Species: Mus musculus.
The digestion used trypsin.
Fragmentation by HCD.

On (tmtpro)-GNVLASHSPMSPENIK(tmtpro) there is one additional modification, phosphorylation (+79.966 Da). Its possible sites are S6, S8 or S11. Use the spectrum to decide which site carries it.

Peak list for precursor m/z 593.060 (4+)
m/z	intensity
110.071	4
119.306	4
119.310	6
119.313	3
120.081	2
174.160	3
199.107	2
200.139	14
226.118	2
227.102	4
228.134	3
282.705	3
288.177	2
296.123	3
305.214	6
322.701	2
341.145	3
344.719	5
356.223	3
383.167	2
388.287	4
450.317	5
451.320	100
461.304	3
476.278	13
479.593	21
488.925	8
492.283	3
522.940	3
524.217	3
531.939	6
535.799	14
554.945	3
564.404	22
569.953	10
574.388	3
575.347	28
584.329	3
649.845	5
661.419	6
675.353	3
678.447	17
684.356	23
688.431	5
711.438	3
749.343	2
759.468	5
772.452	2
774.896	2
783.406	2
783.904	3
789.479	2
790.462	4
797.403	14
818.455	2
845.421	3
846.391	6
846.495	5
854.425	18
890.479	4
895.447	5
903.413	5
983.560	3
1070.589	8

S11 carries the modification: (tmtpro)-GNVLASHSPMS(ph)PENIK(tmtpro). ion(s): b8^2 at 535.799, b10^2 at 649.845 and b8 at 1070.589 | fits: S11 | does not fit: S8. Judged by b8^2 at 535.799, b6 at 846.495 and b8 at 1070.589, the fit is to S11 and not to S6.

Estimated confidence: 99%
Peaks accounted for: [(451.320, "y1"), (564.404, "y2"), (282.705, "y2^2"), (678.447, "y3"), (476.278, "b2"), (575.347, "b3"), (688.431, "b4"), (759.468, "b5"), (846.495, "b6"), (983.560, "b7"), (492.283, "b7^2"), (1070.589, "b8"), (535.799, "b8^2"), (584.329, "b9^2"), (649.845, "b10^2"), (846.391, "b13^2"), (903.413, "b14^2"), (661.419, "y3-17"), (789.479, "y4-18"), (790.462, "y4-17"), (684.356, "b11-98^2"), (797.403, "b13-98^2"), (854.425, "b14-98^2"), (199.107, "int(PE-28)"), (200.139, "int(NI-28)"), (227.102, "int(PE)"), (228.134, "int(NI)"), (341.145, "int(PEN)"), (383.167, "int(ASHS)"), (110.071, "imm H"), (305.214, "tag ion")]